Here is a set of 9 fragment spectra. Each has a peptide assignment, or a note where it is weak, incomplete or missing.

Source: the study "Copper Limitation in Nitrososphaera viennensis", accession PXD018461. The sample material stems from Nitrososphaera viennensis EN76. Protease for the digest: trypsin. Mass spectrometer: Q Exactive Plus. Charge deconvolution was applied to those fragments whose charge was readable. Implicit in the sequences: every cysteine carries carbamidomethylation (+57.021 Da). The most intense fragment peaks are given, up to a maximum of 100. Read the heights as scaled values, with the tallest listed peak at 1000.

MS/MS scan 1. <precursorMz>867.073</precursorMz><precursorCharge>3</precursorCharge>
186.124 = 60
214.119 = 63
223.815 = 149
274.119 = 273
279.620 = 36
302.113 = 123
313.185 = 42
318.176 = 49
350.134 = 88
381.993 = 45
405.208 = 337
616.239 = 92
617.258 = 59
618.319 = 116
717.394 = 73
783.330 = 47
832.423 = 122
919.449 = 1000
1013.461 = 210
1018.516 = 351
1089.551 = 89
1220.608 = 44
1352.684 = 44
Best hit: DWANELANVYADM(+15.99)AVSDVNVSGNK selected as M+1
Match probability: 90%
Molecular formula: C110H168N30O41S
Calculated monoisotopic mass: 2597.1704 Da
Share of listed intensity explained: 89%
Marked peaks: 919.45: y9 | 1018.52: y10 | 405.21: y4 | 274.12: a2 | 1013.46: b9 | 302.11: b2 | 832.42: y8 | 618.32: y6 | 616.24: b5 | 1089.55: y11 | 350.13: int. YAD | 717.39: y7 | 214.12: int. NV | 186.12: int. NV-CO | 318.18: y3 | 783.33: b7-NH3 | 313.19: int. VNV

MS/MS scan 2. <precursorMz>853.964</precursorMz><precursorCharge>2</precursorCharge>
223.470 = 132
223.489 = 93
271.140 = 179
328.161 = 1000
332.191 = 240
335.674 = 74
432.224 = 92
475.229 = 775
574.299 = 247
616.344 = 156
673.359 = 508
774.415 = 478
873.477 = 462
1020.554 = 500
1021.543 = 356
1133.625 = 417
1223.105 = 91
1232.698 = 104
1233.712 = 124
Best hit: (+43.01)-VQGFVIFVTGGQVGQK
Match probability: 90%
Molecular formula: C78H123N21O22
Calculated monoisotopic mass: 1705.9152 Da
Share of listed intensity explained: 88%
Marked peaks: 328.16: b3 | 475.23: b4 | 673.36: y7 | 1020.55: y10 | 774.42: y8 | 873.48: y9 | 1133.63: y11 | 574.30: b5 | 332.19: y3 | 271.14: b2 | 616.34: y6 | 1233.71: y12 13C | 1232.70: y12 | 432.22: int. QGFV

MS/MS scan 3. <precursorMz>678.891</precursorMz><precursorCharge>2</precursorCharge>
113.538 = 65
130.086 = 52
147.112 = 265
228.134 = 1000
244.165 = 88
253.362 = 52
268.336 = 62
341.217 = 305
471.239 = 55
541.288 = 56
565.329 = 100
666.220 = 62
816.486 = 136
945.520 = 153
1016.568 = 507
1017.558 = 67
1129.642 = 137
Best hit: (+43.01)-ALLAEVLKEAEK
Match probability: 35%
Marked peaks: 228.13: b2 | 1016.57: y9 | 341.22: b3 | 147.11: y1 | 945.52: y8 | 1129.64: y10 | 816.49: y7 | 565.33: y10²⁺ | 541.29: b5 | 130.09: y1-NH3

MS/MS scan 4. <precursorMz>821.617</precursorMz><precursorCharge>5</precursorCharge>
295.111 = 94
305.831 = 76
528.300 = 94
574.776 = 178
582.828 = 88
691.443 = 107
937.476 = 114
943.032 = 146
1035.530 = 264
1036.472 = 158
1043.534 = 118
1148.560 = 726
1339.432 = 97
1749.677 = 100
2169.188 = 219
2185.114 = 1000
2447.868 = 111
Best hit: GDYLERTEALLEAGADTIVVDIAHGHSENALNTVHMIK selected as M+1
Match probability: 60%
Marked peaks: 2185.11: y20 | 1148.56: b10 | 574.78: b10²⁺ | 1043.53: y19²⁺ | 528.30: y4

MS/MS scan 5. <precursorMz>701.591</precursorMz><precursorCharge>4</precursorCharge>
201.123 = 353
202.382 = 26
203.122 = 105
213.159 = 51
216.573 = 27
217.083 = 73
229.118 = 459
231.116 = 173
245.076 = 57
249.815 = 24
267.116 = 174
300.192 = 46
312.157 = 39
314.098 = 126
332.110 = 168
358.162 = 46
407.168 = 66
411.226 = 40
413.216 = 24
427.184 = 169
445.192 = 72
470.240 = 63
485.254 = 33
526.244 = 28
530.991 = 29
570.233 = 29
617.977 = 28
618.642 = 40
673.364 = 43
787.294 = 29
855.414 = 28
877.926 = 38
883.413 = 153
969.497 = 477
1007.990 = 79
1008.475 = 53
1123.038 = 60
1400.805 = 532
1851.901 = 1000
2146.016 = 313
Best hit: LDESLVMYPGHDYGQKPTSTIGHEK selected as M+1
Match probability: 90%
Molecular formula: C123H188N32O41S
Calculated monoisotopic mass: 2801.3330 Da
Share of listed intensity explained: 77%
Marked peaks: 1851.90: y17 | 969.50: y9 | 229.12: b2 | 201.12: a2 | 2146.02: y19 | 231.12: int. VM | 427.18: b4-H2O | 332.11: int. DES | 314.10: int. DES-H2O | 203.12: int. VM-CO | 1007.99: y18²⁺ | 217.08: int. ES | 445.19: b4 | 407.17: int. PGHD | 470.24: y4 | 1123.04: y20²⁺ | 245.08: int. DE | 213.16: int. LV | 300.19: int. SLV | 358.16: b3 | 877.93: y16²⁺ | 485.25: y9²⁺ | 570.23: int. PGHDY | 855.41: y8-NH3 | 617.98: y17³⁺ | 413.22: y3

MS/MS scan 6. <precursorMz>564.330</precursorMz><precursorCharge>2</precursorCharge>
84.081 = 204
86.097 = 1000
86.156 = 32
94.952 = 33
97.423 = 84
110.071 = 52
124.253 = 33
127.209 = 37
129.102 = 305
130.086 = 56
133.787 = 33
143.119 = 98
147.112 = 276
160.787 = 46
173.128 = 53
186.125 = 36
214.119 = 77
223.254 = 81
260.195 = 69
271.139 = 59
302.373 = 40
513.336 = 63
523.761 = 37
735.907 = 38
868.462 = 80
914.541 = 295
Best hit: (+43.01)-GIGSTRPGVLK
Match probability: 85%
Molecular formula: C48H86N16O15
Calculated monoisotopic mass: 1126.6459 Da
Share of listed intensity explained: 78%
Marked peaks: 86.10: Imm-L/I | 129.10: y1-H2O | 914.54: y9 | 147.11: y1 | 84.08: Imm-K-NH3 | 868.46: b9 | 214.12: b2 | 260.20: y2 | 513.34: y5 | 271.14: b3 | 130.09: y1-NH3 | 186.13: a2

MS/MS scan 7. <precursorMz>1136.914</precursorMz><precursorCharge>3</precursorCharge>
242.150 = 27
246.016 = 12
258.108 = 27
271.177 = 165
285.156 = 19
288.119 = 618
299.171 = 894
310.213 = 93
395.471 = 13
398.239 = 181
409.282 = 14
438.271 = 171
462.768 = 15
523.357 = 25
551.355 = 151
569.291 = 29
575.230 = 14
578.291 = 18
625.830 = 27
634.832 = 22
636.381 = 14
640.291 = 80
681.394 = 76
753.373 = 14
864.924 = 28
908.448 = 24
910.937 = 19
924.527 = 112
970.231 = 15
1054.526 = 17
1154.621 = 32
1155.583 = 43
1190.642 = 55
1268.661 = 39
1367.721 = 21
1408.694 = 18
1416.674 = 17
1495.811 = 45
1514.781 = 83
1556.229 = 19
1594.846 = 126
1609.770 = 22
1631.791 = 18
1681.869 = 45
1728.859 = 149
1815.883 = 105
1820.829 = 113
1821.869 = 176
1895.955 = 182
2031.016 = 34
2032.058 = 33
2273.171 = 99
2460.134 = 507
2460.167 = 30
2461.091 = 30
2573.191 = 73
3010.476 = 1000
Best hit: NALVPVIQLPAVEQDPDAYRDYGSDSKFTAK selected as M+1
Match probability: 60%
Marked peaks: 3010.48: y27 | 299.17: b3 | 2460.13: y22 | 398.24: b4 | 438.27: int. PVIQ | 271.18: a3 | 551.36: int. PVIQL | 1820.83: y16 | 310.21: int. LVP | 640.29: int. PAVEQD | 681.39: y6 | 2573.19: y23 | 258.11: int. EQ | 242.15: int. IQ | 910.94: y16²⁺ | 409.28: int. LVPV

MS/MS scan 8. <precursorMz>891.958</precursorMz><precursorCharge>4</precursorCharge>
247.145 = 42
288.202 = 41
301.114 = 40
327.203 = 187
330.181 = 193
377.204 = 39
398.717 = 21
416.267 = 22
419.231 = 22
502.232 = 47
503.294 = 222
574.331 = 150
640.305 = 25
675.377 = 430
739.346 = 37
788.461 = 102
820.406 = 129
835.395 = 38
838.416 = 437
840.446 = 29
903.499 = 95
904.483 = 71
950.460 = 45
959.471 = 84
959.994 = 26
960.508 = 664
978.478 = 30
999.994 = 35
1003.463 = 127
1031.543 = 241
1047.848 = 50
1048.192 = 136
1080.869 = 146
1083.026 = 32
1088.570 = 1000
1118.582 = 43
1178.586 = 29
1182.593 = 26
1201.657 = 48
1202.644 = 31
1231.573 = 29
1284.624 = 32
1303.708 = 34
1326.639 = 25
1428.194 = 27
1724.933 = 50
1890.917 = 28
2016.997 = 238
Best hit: WLHSNTVPQKQ(+0.98)EGYFTVFVTLGAGDITASQLR
Match probability: 50%
Other possibilities: WLHSNTVPQ(+0.98)KQEGYFTVFVTLGAGDITASQLR (confidence 40%)
Marked peaks for the leading candidate: 1088.57: y11 | 960.51: y9 | 838.42: b7 | 675.38: y6 | 1031.54: y10 | 2017.00: b17 | 503.29: y4 | 574.33: y5 | 820.41: b7-H2O | 788.46: y7 | 903.50: y8 | 959.47: b16²⁺ | 1201.66: y12 | 950.46: b16-H2O²⁺ | 247.15: int. VF | 288.20: y2 | 301.11: int. GAGD | 835.40: b14²⁺ | 739.35: b6 | 999.99: b17-H2O²⁺ | 1178.59: y22-H2O²⁺ | 1182.59: b20²⁺ | 416.27: y3

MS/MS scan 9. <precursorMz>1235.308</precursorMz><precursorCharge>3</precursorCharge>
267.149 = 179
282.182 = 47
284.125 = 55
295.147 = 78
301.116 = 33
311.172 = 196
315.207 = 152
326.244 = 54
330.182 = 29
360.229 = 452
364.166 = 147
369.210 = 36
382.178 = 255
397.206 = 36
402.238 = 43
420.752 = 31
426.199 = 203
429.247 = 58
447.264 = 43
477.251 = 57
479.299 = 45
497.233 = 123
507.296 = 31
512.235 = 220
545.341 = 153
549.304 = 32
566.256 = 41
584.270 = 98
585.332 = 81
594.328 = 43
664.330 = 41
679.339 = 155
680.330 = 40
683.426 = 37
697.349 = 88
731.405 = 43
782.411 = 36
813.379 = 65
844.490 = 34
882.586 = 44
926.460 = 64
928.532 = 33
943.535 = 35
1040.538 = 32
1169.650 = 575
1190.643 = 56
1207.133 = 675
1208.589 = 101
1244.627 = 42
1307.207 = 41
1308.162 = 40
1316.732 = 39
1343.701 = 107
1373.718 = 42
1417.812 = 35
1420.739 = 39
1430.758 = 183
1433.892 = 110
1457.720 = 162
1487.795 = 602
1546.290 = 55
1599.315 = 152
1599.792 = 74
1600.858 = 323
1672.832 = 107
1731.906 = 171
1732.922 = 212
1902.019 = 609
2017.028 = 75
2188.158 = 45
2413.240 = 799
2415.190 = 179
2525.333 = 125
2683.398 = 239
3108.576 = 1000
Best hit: LVFFSPVN(+0.98)DASLPEGIDGIMLGGGFPEVLADRLEK
Match probability: 75%
Other possibilities: LVFFSPVNDASLPEGIDGIMLGGGFPEVLADRLEK selected as M+1 (confidence 10%)
Marked peaks for the leading candidate: 2413.24: y23 | 1207.13: y23²⁺ | 1902.02: y18 | 1487.80: y14 | 1169.65: y10 | 360.23: b3 | 1600.86: y15 | 382.18: int. FFS | 512.24: int. PEGID | 1732.92: y16 13C | 1430.76: y13 | 1731.91: y16 | 1457.72: y28²⁺ | 545.34: y4 | 1599.32: y31²⁺ | 364.17: int. FFS-H2O | 1672.83: y32²⁺ | 585.33: y10²⁺ | 2017.03: y19 | 284.13: int. PEG | 479.30: a4 | 594.33: b5 | 731.41: y6 | 1373.72: y12 | 1307.21: y25²⁺ | 1316.73: y11 | 369.21: int. ASLP | 397.21: int. LPEG | 844.49: y7 | 507.30: b4